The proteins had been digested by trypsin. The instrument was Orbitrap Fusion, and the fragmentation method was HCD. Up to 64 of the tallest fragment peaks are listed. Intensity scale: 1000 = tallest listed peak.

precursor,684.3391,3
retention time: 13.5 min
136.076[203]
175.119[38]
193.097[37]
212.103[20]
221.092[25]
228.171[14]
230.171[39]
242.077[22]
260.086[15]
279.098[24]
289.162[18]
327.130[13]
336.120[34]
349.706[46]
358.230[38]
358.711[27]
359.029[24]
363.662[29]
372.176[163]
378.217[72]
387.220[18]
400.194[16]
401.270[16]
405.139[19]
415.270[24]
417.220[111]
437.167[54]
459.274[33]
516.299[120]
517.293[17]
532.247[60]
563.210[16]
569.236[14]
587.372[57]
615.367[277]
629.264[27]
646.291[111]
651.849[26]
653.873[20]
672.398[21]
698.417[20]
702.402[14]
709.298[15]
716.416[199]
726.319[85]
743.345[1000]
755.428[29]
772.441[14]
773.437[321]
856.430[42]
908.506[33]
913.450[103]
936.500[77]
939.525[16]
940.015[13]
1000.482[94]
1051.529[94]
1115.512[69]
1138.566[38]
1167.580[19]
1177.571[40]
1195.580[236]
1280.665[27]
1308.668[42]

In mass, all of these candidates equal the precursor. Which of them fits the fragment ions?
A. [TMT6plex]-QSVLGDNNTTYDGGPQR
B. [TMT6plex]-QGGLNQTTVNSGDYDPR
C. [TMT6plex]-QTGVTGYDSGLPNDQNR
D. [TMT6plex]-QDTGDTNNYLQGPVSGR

Best fit: C
Ion types: b and y; matched: 2 for A, 2 for B, 22 for C and 2 for D.

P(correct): 99%
Fragment assignments: 175.12 -> y1 | 289.16 -> y2 | 417.22 -> y3 | 532.25 -> y4 | 646.29 -> y5 | 743.35 -> y6 | 372.18 -> y6++ | 856.43 -> y7 | 913.45 -> y8 | 1000.48 -> y9 | 1115.51 -> y10 | 358.23 -> b1 | 459.27 -> b2 | 516.30 -> b3 | 615.37 -> b4 | 716.42 -> b5 | 773.44 -> b6 | 936.50 -> b7 | 1051.53 -> b8 | 1138.57 -> b9 | 1195.58 -> b10 | 1308.67 -> b11 | 400.19 -> y3-NH3 | 629.26 -> y5-NH3 | 726.32 -> y6-NH3 | 363.66 -> y6-NH3++ | 755.43 -> b6-H2O | 1177.57 -> b10-H2O | 587.37 -> a4 | 908.51 -> a7 | 1167.58 -> a10 | 1280.67 -> a11 | 193.10 -> int. GY-CO | 212.10 -> int. PN | 221.09 -> int. GY | 242.08 -> int. DSG-H2O | 260.09 -> int. DSG | 279.10 -> int. YD | 327.13 -> int. PND | 336.12 -> int. GYD | 437.17 -> int. TGYD | 569.24 -> int. PNDQN | 136.08 -> imm Y | 230.17 -> whole tag